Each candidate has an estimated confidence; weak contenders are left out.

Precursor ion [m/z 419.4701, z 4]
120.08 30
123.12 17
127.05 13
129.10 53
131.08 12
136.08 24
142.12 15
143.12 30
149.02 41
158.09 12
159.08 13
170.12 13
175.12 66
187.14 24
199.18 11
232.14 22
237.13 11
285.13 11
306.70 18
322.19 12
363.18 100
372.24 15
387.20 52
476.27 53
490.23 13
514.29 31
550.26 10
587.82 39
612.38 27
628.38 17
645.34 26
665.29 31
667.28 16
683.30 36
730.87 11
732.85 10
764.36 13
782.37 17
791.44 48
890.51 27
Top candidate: LTGNN[Deamidated]FHVYLKPDR
How sure: 90%
Alternative assignments: LTGN[Deamidated]NFHVYLKPDR [10%]
Mods: deamidation on N5 | Theoretical neutral mass: 1673.8526 Da | Precursor error: -0.8 ppm | Bond coverage: 9 of 13 | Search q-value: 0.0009 | Observed mass: 1673.851 Da
Marked peaks (first sequence):
120.08 30 immonium F
123.12 17 none
127.05 13 none
129.10 53 none
131.08 12 none
136.08 24 immonium Y
142.12 15 none
143.12 30 none
149.02 41 none
158.09 12 y1-17
159.08 13 none
170.12 13 none
175.12 66 y1
187.14 24 a2
199.18 11 none
232.14 22 none
237.13 11 none
285.13 11 none
306.70 18 none
322.19 12 none
363.18 100 none
372.24 15 none
387.20 52 y3
476.27 53 none
490.23 13 none
514.29 31 y8(2+)
550.26 10 none
587.82 39 y9(2+)
612.38 27 none
628.38 17 y5
645.34 26 y10(2+)
665.29 31 none
667.28 16 none
683.30 36 none
730.87 11 y12(2+)
732.85 10 none
764.36 13 none
782.37 17 none
791.44 48 y6
890.51 27 y7

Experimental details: The protein sample was treated with trypsin for digestion. Acquisition details: instrument Q Exactive HF, fragmentation HCD.